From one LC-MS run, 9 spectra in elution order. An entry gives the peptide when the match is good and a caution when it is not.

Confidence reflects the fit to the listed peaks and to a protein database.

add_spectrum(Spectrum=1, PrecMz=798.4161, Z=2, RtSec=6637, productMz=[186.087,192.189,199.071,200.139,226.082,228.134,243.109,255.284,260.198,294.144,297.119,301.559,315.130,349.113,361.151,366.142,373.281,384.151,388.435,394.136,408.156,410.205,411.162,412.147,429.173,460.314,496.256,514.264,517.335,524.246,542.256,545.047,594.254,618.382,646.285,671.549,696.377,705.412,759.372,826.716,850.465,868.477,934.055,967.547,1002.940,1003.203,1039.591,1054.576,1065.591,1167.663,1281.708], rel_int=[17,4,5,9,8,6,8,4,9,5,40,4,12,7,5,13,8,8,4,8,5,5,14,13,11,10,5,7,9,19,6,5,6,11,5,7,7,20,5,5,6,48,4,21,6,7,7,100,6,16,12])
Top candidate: EGQNISVYSTGSLLK
Estimated probability: 0.99
Mods: none
Monoisotopic mass: 1594.8203 Da
Explained intensity: 74%
Source protein: Carboxyl-terminal protease (ctpA-1, Q8KD83)
Measured neutral mass: 1594.818 Da
Peaks accounted for: y(2) (260.198) | y(3) (373.281) | y(4) (460.314) | y(5) (517.335) | y(6) (618.382) | y(7) (705.412) | y(8) (868.477) | y(9) (967.547) | y(10) (1054.576) | y(11) (1167.663) | y(12) (1281.708) | b(3) (315.130) | b(4) (429.173) | b(5) (542.256) | y(8)-H2O (850.465) | y(13)-H2O(2+) (696.377) | b(3)-H2O (297.119) | b(4)-H2O (411.162) | b(4)-NH3 (412.147) | b(5)-H2O (524.246) | a(5) (514.264) | int. GQ (186.087) | int. NI-CO (200.139) | int. NI (228.134) | int. QN (243.109)

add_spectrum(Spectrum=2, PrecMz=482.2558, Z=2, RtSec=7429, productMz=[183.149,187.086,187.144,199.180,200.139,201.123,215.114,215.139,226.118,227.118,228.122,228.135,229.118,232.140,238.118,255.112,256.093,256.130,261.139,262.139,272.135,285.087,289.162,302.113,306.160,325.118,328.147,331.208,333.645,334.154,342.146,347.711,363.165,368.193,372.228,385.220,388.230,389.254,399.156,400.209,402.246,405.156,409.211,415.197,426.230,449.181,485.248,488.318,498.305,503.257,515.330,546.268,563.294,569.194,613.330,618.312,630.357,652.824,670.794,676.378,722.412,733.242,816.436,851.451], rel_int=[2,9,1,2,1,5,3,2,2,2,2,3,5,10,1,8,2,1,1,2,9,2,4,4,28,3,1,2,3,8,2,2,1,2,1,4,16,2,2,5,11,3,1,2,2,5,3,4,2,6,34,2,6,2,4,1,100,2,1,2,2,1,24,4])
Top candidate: FWDIINR
Estimated probability: 0.99
Mods: none
Monoisotopic mass: 962.4974 Da
Explained intensity: 66%
Source protein: Acetyl-coenzyme A synthetase (acsA, Q8KBY0)
Measured neutral mass: 962.497 Da
Peaks accounted for: y(2) (289.162) | y(3) (402.246) | y(4) (515.330) | y(5) (630.357) | y(6) (816.436) | b(2) (334.154) | b(3) (449.181) | y(2)-NH3 (272.135) | y(3)-NH3 (385.220) | y(4)-NH3 (498.305) | y(5)-NH3 (613.330) | y(6)-NH3(2+) (400.209) | a(2) (306.160) | int. IN-CO (200.139) | int. DI-CO (201.123) | int. IN (228.135) | int. DI (229.118) | int. WD (302.113) | int. WDI (415.197)

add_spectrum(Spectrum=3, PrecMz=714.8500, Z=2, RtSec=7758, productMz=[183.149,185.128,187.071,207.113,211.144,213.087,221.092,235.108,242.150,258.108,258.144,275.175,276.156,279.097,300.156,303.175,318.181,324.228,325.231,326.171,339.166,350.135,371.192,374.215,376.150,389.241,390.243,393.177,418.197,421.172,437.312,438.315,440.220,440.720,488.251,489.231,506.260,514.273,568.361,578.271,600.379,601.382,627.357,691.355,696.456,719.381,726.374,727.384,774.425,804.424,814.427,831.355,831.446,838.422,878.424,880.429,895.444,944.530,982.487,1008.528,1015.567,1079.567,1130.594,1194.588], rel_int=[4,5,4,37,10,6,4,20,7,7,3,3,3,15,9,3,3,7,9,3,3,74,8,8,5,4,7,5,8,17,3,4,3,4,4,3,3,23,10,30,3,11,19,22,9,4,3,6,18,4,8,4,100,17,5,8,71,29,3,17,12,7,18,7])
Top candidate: AYDALGFLGM(+15.99)AQR
Estimated probability: 0.99
Mods: oxidation on M10
Monoisotopic mass: 1427.6867 Da
Explained intensity: 76%
Source protein: thioredoxin-dependent peroxiredoxin (bcp-2, Q8KAZ7)
Measured neutral mass: 1427.685 Da
Peaks accounted for: y(2) (303.175) | y(3) (374.215) | y(5) (578.271) | y(6) (691.355) | y(7) (838.422) | y(8) (895.444) | y(9) (1008.528) | y(10) (1079.567) | y(11) (1194.588) | b(2) (235.108) | b(3) (350.135) | b(4) (421.172) | y(5)-CH4SO (514.273) | y(6)-CH4SO (627.357) | y(7)-CH4SO (774.425) | y(8)-CH4SO (831.446) | y(8)-NH3 (878.424) | y(9)-CH4SO (944.530) | y(10)-CH4SO (1015.567) | y(11)-CH4SO (1130.594) | a(2) (207.113) | a(4) (393.177) | int. AL (185.128) | int. DA (187.071) | int. ALG (242.150) | int. YD (279.097) | int. DAL (300.156) | int. LGF (318.181)

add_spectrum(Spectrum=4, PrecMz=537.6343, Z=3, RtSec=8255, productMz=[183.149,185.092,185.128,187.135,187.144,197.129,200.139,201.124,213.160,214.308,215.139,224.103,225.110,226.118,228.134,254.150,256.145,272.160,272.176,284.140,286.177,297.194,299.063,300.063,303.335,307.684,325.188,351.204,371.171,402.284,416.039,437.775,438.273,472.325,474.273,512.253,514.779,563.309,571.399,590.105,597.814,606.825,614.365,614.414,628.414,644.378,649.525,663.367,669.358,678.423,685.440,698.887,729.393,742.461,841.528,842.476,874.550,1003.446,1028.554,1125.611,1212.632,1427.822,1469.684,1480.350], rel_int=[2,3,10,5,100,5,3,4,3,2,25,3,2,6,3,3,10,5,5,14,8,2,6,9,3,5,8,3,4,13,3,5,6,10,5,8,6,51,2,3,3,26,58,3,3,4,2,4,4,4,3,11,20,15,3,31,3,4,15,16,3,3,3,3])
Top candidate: TLALSPWIDPDKVR
Estimated probability: 0.99
Mods: none
Monoisotopic mass: 1609.8828 Da
Explained intensity: 75%
Source protein: Glycosyl transferase (CT0225, Q8KFU6)
Measured neutral mass: 1609.881 Da
Peaks accounted for: y(3) (402.284) | y(5) (614.365) | y(5)(2+) (307.684) | y(6) (729.393) | y(7) (842.476) | y(8) (1028.554) | y(8)(2+) (514.779) | y(9) (1125.611) | y(9)(2+) (563.309) | y(10) (1212.632) | y(10)(2+) (606.825) | y(11)(2+) (663.367) | y(12)(2+) (698.887) | b(2) (215.139) | b(3) (286.177) | b(12)(2+) (669.358) | y(10)-H2O(2+) (597.814) | b(2)-H2O (197.129) | a(2) (187.144) | int. SP (185.092) | int. LA (185.128) | int. LS (201.124) | int. ALS-H2O (254.150) | int. PW-CO (256.145) | int. ALS (272.160) | int. PW (284.140) | int. SPW (371.171) | int. PWID (512.253)

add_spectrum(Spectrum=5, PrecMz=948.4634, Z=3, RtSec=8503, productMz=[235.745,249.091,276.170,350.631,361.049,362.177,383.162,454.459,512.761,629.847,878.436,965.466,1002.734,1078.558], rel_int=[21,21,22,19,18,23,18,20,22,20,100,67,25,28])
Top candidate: M(+15.99)TLTVFKVPGETNTDDLSPASEAFTR
Estimated probability: 0.60
Measured neutral mass: 2842.368 Da
Peaks accounted for: y(2) (276.170) | y(8) (878.436) | y(9) (965.466) | y(10) (1078.558) | b(2) (249.091) | b(3) (362.177)

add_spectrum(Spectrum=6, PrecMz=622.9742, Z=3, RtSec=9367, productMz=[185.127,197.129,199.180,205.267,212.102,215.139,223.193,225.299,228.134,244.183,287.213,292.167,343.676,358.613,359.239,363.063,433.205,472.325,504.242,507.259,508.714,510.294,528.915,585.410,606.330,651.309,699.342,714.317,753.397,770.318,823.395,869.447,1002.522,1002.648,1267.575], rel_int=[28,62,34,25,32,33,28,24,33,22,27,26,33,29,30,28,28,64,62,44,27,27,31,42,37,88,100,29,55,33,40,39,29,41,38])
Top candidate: VPVYFFYQTAFADGNK
Estimated probability: 0.90
Mods: none
Monoisotopic mass: 1865.8988 Da
Explained intensity: 31%
Source protein: L,D-TPase catalytic domain-containing protein (CT1862, Q8KBC7)
Measured neutral mass: 1865.901 Da
Peaks accounted for: y(4) (433.205) | y(5) (504.242) | y(6) (651.309) | y(8) (823.395) | b(2) (197.129) | b(5) (606.330) | b(6) (753.397) | int. PVYF (507.259)

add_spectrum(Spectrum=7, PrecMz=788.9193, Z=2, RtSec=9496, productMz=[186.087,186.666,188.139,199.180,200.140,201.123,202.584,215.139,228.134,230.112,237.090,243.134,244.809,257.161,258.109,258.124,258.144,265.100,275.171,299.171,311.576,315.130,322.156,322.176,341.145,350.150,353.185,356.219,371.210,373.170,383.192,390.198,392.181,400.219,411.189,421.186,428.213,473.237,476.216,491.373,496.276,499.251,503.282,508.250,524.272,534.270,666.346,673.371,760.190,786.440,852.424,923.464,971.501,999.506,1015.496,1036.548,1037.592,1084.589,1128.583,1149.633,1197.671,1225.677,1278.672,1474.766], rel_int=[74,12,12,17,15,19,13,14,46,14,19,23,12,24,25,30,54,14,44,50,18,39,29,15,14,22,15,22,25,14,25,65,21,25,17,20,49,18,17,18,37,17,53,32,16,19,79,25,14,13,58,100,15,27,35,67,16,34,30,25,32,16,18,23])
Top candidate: IGQELLAWYIDQK
Estimated probability: 0.99
Mods: none
Monoisotopic mass: 1575.8297 Da
Explained intensity: 50%
Source protein: N-acetyltransferase domain-containing protein (CT0983, Q8KDR2)
Measured neutral mass: 1575.824 Da
Peaks accounted for: y(2) (275.171) | y(3) (390.198) | y(4) (503.282) | y(5) (666.346) | y(6) (852.424) | y(7) (923.464) | y(8) (1036.548) | y(9) (1149.633) | y(10) (1278.672) | b(3) (299.171) | b(4) (428.213) | y(2)-H2O (257.161) | y(2)-NH3 (258.144) | y(3)-NH3 (373.170) | b(4)-NH3 (411.189) | b(5)-NH3 (524.272) | a(4) (400.219) | int. GQE (315.130) | int. ELL (356.219) | int. LAW (371.210) | int. YID (392.181) | int. AWY (421.186) | int. LAWY (534.270)

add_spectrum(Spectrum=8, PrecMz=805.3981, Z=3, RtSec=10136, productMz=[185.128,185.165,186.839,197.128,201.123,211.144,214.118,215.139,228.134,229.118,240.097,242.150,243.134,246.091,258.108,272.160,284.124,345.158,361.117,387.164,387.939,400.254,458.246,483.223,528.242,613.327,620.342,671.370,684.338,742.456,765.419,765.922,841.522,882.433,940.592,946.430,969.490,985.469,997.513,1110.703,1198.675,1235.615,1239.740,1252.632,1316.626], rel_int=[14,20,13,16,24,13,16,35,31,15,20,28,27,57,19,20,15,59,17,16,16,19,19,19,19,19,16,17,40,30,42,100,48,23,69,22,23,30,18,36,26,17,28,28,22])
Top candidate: MNVLIDQNGILEQFDGYM(+15.99)GLK
Estimated probability: 0.90
Mods: oxidation on M18
Monoisotopic mass: 2413.1658 Da
Explained intensity: 25%
Source protein: Hydrolase, haloacid dehalogenase-like family (CT1315, Q8KCU5)
Measured neutral mass: 2413.172 Da
Peaks accounted for: y(6) (684.338) | y(8) (946.430) | y(11) (1316.626) | b(2) (246.091) | b(3) (345.158) | b(4) (458.246) | b(9) (985.469) | y(4)-CH4SO (400.254) | y(6)-CH4SO (620.342) | y(8)-CH4SO (882.433)

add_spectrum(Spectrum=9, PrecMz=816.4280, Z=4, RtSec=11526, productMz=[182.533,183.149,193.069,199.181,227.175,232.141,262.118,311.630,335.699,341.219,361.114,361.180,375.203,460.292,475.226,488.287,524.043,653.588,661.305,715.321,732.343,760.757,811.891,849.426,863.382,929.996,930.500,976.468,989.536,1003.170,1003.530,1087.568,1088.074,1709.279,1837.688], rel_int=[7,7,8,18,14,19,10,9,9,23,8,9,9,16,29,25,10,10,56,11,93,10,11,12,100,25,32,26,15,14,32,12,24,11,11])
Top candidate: IINFIGKDNVVFHTLM(+15.99)FPAILMAWNEGR
Estimated probability: 0.90
Mods: oxidation on M16
Monoisotopic mass: 3261.6831 Da
Explained intensity: 80%
Source protein: Methionine--tRNA ligase (metG, P59077)
Measured neutral mass: 3261.683 Da
Peaks accounted for: y(2) (232.141) | y(3) (361.180) | y(4) (475.226) | y(5) (661.305) | y(6) (732.343) | y(7) (863.382) | y(8) (976.468) | b(2) (227.175) | b(3) (341.219) | b(4) (488.287) | b(16)(2+) (929.996) | b(17)(2+) (1003.530) | b(19)(2+) (1087.568) | y(6)-NH3 (715.321) | a(2) (199.181) | a(4) (460.292) | int. NF (262.118) | int. INF (375.203) | b(16)(2+) M+1 (930.500) | b(19)(2+) M+1 (1088.074)

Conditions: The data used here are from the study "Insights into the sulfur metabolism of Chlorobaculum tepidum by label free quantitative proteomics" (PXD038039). Source organism: Chlorobaculum tepidum TLS. Conditions of this sample: material: whole cell lysate; time: 40 hours post incubation. The protein sample was treated with trypsin for digestion. Ion dissociation was performed by HCD.